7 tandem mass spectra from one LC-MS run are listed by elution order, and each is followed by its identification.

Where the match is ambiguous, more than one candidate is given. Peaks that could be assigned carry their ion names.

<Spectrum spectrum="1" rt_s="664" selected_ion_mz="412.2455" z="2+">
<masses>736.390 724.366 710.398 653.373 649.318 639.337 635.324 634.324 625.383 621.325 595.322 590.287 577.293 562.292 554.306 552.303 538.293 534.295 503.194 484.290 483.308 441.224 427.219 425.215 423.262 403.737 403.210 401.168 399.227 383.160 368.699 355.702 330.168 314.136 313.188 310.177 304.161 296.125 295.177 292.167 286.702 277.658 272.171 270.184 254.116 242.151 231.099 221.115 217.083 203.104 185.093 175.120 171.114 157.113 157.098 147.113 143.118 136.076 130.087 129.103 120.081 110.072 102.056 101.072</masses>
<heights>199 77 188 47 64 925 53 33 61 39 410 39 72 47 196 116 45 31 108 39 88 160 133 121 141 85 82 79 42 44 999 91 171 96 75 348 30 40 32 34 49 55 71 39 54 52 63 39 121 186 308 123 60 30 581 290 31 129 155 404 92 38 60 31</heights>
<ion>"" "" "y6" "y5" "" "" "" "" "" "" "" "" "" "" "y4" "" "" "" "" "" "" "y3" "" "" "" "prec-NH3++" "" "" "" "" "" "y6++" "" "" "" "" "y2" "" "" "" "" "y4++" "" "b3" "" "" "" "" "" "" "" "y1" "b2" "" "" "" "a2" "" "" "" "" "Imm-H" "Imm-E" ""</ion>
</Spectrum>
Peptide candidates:
* LGVLHER 90%
Theoretical neutral mass: 822.4712 Da
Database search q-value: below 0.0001
Further peaks fit a co-eluting peptide: SPSEIYK, 2+, precursor 412.22. Ions: y1 at 147.113, b2 at 185.093, y2 at 310.177, b4 at 401.168, y3 at 423.262, y4 at 552.303, y5 at 639.337, y6 at 736.390

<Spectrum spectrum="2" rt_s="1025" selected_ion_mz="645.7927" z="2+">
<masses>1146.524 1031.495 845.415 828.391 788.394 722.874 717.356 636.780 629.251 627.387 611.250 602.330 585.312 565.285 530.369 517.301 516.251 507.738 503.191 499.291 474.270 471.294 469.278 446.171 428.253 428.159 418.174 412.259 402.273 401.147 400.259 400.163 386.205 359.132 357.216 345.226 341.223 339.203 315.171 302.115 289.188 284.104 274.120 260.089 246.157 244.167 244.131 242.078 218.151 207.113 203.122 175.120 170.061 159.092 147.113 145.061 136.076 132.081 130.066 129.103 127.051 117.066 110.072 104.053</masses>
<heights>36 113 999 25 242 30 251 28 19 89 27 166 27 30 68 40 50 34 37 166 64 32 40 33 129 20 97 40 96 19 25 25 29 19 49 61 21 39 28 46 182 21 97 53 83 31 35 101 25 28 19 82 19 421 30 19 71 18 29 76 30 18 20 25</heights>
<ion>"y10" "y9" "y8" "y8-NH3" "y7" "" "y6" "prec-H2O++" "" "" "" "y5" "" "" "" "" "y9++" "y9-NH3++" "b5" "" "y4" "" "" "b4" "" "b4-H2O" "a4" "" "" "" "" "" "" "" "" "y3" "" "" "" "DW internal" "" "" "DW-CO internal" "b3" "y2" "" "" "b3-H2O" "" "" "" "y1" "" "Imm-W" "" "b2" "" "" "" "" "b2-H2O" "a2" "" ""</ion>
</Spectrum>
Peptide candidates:
* GSDWGADQEVAR 99%
Theoretical neutral mass: 1289.5636 Da
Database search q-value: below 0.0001

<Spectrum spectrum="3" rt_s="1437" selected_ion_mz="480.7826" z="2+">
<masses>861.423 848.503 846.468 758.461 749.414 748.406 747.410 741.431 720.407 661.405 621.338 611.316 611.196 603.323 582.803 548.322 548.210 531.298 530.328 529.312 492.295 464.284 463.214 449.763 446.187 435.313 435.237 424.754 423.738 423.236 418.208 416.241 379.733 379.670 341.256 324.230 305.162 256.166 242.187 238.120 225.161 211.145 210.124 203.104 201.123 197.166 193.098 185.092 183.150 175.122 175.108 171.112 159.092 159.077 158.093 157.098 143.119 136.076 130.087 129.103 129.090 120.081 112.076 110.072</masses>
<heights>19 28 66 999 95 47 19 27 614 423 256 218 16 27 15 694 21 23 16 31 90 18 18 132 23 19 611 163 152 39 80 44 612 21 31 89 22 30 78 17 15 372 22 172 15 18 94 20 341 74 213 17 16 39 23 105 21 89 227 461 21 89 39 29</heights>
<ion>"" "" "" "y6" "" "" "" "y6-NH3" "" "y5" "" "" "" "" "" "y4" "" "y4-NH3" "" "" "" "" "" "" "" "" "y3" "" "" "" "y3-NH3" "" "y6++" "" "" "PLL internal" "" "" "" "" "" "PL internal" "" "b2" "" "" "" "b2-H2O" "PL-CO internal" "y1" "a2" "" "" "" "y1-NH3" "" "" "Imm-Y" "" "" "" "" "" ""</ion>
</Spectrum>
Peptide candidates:
* TTPLLPYR 99%
Theoretical neutral mass: 959.5440 Da
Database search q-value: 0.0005

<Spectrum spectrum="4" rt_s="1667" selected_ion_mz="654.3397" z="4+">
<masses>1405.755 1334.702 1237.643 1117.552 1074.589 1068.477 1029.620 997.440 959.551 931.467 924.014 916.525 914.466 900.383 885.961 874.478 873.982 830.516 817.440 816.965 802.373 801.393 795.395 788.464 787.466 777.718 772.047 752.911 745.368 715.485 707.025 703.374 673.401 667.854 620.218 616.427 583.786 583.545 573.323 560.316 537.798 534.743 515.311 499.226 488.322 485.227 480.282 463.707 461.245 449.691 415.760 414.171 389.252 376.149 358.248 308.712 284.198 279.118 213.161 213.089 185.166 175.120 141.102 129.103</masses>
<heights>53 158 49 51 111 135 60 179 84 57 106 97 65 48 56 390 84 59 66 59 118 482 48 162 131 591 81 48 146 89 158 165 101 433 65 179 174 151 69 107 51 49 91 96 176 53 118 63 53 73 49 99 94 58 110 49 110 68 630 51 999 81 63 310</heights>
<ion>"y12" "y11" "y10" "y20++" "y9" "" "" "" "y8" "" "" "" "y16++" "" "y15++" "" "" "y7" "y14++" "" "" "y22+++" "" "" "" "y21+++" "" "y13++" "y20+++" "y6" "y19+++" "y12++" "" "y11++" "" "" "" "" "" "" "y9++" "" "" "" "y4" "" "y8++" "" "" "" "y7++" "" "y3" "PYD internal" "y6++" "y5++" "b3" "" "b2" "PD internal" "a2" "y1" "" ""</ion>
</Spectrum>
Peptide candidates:
* IVAPDGSFGHEVAPYDEDVKVITR 99%
Theoretical neutral mass: 2613.3075 Da
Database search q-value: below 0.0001

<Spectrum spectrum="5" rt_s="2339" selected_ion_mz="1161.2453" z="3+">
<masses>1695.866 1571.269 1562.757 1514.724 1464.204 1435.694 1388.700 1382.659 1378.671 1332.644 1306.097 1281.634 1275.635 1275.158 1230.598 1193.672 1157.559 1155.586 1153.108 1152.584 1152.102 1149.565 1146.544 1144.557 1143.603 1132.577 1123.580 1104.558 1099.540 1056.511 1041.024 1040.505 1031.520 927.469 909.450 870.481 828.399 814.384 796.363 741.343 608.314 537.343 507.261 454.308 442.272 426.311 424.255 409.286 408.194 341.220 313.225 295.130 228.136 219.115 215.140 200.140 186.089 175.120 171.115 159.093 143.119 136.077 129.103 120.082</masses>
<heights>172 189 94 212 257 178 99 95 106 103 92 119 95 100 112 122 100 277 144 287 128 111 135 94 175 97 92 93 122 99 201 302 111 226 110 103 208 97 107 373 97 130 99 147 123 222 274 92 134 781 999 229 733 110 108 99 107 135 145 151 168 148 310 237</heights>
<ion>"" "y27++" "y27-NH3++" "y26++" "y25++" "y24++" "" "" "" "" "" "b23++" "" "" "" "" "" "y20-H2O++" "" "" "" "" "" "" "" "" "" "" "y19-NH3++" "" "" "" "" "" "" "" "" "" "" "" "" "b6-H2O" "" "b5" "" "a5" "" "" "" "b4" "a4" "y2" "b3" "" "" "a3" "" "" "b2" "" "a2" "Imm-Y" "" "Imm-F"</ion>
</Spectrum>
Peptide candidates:
* IGGILTGDYYTLEIDEKTSSNKYNNVNIAFE 90%
Theoretical neutral mass: 3480.6937 Da
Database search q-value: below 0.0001

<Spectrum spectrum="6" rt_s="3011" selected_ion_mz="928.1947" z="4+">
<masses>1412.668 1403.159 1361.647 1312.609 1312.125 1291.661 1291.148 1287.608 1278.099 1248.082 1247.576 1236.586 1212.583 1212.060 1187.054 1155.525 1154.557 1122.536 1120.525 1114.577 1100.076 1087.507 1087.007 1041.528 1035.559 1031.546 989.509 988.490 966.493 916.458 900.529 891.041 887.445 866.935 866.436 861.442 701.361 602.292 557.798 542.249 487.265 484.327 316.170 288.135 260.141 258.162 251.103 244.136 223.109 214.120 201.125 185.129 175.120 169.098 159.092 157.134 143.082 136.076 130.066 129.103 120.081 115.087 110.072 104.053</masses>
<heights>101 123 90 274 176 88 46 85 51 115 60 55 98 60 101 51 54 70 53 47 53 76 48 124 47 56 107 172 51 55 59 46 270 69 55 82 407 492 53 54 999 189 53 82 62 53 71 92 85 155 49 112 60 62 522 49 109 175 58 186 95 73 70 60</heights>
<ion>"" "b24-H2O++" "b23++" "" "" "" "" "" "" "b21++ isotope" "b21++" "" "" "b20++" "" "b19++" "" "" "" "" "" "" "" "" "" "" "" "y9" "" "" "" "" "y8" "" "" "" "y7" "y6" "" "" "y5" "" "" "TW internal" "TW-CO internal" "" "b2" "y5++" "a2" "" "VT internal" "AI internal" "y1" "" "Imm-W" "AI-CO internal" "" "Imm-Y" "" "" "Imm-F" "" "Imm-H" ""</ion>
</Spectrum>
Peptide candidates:
* YSPGFFKYYENDADQYLHAIAEVTWVDPSAGR 90%
Theoretical neutral mass: 3708.7161 Da
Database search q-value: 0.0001

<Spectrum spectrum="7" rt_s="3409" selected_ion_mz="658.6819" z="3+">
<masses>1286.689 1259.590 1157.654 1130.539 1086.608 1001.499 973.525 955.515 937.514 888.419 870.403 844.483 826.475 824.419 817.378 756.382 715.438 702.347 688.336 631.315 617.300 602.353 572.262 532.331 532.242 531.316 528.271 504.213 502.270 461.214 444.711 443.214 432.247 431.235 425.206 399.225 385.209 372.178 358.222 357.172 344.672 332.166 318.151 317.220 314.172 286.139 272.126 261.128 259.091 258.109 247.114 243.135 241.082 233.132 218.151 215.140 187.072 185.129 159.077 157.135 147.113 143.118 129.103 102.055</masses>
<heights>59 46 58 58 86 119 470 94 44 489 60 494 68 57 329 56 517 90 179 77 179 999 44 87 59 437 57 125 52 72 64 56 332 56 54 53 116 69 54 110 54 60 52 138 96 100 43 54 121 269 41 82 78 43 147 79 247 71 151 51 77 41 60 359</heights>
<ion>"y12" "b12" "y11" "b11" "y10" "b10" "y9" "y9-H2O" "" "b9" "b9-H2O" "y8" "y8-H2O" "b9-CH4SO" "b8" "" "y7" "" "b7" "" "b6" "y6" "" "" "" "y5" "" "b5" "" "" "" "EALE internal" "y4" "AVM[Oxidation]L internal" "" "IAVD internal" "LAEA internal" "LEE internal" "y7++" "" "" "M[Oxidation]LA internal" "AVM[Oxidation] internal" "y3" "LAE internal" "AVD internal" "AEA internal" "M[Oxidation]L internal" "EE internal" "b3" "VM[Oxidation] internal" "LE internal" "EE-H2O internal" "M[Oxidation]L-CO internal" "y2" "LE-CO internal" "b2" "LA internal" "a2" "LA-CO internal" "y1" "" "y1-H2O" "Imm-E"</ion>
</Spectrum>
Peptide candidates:
* DAAVM[Oxidation]LAEALEEIAVDVAK 99%
Theoretical neutral mass: 1973.0027 Da
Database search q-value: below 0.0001

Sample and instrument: Species in the dataset: Nitratidesulfovibrio vulgaris str. Hildenborough and Methanococcus maripaludis S2. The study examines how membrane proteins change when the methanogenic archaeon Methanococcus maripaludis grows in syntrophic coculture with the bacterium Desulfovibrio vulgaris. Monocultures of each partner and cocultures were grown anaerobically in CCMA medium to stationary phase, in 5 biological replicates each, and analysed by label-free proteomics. The sample: material: whole cells; medium: CCMA medium, anaerobic, 37 °C; time: stationary phase. Peptides were produced with trypsin as the protease. How were the spectra acquired? On Orbitrap Exploris 480, using HCD.